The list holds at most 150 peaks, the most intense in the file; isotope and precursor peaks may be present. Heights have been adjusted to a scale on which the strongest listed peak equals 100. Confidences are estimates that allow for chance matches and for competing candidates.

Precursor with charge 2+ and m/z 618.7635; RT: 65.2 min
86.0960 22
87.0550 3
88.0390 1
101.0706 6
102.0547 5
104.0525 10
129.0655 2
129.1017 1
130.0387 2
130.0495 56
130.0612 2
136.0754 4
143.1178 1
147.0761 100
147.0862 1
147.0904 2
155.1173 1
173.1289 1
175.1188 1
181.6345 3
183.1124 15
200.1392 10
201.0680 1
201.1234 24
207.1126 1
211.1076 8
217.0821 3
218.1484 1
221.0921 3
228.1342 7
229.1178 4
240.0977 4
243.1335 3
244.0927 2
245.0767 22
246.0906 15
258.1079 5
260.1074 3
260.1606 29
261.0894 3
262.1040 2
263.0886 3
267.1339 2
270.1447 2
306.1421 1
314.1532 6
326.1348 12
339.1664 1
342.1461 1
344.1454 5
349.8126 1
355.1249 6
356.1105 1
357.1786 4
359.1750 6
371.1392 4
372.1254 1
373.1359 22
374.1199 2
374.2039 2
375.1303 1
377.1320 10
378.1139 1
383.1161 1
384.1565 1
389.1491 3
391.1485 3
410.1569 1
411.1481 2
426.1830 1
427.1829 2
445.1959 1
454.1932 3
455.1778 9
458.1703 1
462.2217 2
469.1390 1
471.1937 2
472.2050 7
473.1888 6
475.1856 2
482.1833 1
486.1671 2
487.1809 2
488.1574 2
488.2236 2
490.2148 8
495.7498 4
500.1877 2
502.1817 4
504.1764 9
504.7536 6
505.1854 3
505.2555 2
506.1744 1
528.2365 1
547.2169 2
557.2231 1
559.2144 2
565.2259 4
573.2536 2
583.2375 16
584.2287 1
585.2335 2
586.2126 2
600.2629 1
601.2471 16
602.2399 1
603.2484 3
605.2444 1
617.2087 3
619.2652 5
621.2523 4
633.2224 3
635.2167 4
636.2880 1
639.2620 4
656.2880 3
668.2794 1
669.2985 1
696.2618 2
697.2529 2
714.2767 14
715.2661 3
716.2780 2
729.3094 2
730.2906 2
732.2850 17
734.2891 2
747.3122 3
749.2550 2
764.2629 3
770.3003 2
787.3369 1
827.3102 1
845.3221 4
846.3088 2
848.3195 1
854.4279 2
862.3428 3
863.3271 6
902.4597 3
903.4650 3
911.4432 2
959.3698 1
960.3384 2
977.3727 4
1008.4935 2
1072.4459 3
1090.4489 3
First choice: EVDEQMMNIQ (almost certain, 99%)
Molecular formula: C49H81N13O20S2 | Calculated monoisotopic mass: 1235.5162 Da | Error: -3.1 ppm | Share of listed intensity explained: 73% | Bond coverage: 8 of 9 | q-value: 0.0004 | Measured neutral mass: 1235.512 Da | Order not shown by the fragments: E1-V2
Ion assignments: 147.0761 is y1+, 260.1606 is y2+, 374.2039 is y3+, 636.2880 is y5+, 229.1178 is b2+, 344.1454 is b3+, 473.1888 is b4+, 601.2471 is b5+, 732.2850 is b6+, 863.3271 is b7+, 977.3727 is b8+, 1090.4489 is b9+, 129.0655 is y1-H2O+, 130.0495 is y1-NH3+, 243.1335 is y2-NH3+, 357.1786 is y3-NH3+, 488.2236 is y4-NH3+, 747.3122 is y6-NH3+, 211.1076 is b2-H2O+, 326.1348 is b3-H2O+, 455.1778 is b4-H2O+, 583.2375 is b5-H2O+, 714.2767 is b6-H2O+, 715.2661 is b6-NH3+, 845.3221 is b7-H2O+, 846.3088 is b7-NH3+, 959.3698 is b8-H2O+, 960.3384 is b8-NH3+, 1072.4459 is b9-H2O+, 102.0547 is a1+, 201.1234 is a2+, 445.1959 is a4+, 573.2536 is a5+, 200.1392 is int. NI-CO, 217.0821 is int. DE-CO, 228.1342 is int. NI, 240.0977 is int. EQ-H2O, 245.0767 is int. DE, 246.0906 is int. MN, 258.1079 is int. EQ, 260.1074 is int. QM, 263.0886 is int. MM, 355.1249 is int. DEQ-H2O, 359.1750 is int. MNI, 371.1392 is int. EQM-H2O, 373.1359 is int. DEQ, 377.1320 is int. MMN, 389.1491 is int. EQM, 391.1485 is int. QMM, 472.2050 is int. VDEQ, 490.2148 is int. MMNI, 504.1764 is int. DEQM, 86.0960 is imm L/I, 87.0550 is imm N, 88.0390 is imm D, 101.0706 is imm Q, 104.0525 is imm M

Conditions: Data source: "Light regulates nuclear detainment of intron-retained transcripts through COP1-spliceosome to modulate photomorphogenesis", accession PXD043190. The sample comes from Arabidopsis thaliana. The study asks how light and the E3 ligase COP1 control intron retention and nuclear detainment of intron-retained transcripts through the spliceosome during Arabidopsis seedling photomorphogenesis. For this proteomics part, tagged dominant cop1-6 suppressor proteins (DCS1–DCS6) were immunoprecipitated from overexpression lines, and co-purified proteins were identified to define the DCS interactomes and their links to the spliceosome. The sample: genotype: DCS2 overexpression (YFP tag); treatment: immunoprecipitation bait DCS2 (YFP tag). Proteins were cut into peptides with trypsin. Fragment spectra were generated by HCD and measured on Orbitrap Fusion.